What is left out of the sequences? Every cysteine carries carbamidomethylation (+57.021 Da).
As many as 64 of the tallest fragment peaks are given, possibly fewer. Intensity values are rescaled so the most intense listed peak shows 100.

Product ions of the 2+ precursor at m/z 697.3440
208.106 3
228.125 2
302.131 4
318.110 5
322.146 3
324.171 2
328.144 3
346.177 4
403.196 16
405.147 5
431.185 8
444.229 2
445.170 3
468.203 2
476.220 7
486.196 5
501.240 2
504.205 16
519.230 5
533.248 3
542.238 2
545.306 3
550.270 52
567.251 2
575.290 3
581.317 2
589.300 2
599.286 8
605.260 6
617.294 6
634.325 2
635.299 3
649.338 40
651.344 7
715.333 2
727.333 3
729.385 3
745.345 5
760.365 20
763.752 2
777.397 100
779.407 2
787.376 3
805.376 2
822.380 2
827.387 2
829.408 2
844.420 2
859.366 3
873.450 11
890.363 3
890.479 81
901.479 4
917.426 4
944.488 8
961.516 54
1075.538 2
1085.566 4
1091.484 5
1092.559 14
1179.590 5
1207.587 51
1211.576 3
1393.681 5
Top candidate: SVDMALQVFGNGR
Confidence in the match: secure, 99%
Chemical formula: C59H96N18O19S
Share of listed intensity explained: 78%
Bonds covered: 8 of 12
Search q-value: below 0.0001
Protein match: S-adenosyl-L-methionine-dependent methyltransferase (PDIGIT_LOCUS75, A0A9W4U170)
Residues: 397-409
Precursor neutral mass: 1392.673 Da
Residues whose order the peaks leave open: S1-V2, F9-G10, N11-R13
Matched peaks: b3 at 302.131 | int DMA at 318.110 | y3 at 346.177 | b5-H2O at 486.196 | b5 at 504.205 | y5-NH3 at 533.248 | y5 at 550.270 | a6 at 589.300 | b6-H2O at 599.286 | b6 at 617.294 | y6 at 649.338 | b7-H2O at 727.333 | b7 at 745.345 | y7-NH3 at 760.365 | y7 at 777.397 | b8-NH3 at 827.387 | b8 at 844.420 | y8-NH3 at 873.450 | y8 at 890.479 | y9-NH3 at 944.488 | y9 at 961.516 | y10-NH3 at 1075.538 | y10 at 1092.559 | y11 at 1207.587 | p at 1393.681

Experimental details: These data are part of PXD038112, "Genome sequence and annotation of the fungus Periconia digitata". Species sampled: Periconia digitata. The sample: strain: Y3 (CNCM I-4278); material: mycelium. Proteins were proteolysed with trypsin. Data acquired on timsTOF Pro.